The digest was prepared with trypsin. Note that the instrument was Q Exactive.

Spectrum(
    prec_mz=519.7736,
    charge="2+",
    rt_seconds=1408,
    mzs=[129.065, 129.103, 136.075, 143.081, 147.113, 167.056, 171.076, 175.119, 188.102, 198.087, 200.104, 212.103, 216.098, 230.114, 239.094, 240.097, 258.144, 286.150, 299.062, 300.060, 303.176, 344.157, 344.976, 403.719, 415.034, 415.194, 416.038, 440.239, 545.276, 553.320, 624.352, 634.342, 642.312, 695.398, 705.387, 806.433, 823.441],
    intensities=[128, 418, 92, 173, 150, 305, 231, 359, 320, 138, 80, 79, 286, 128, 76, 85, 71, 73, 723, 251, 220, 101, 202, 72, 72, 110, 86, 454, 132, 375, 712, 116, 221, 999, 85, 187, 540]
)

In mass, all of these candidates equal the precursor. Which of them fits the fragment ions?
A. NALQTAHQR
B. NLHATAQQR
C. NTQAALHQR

C
How many b and y ions match? 3 for A, 2 for B and 10 for C.

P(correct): 99%
Ions assigned: 695.398 y6 | 624.352 y5 | 823.441 y7 | 440.239 y3 | 553.320 y4 | 175.119 y1 | 188.102 a2 | 216.098 b2 | 303.176 y2 | 806.433 y7-NH3 | 143.081 int AA | 198.087 b2-H2O | 230.114 int TQ | 415.194 b4 | 344.157 b3 | 200.104 int QA | 212.103 int TQ-H2O | 286.150 y2-NH3 | 403.719 y7-NH3^2+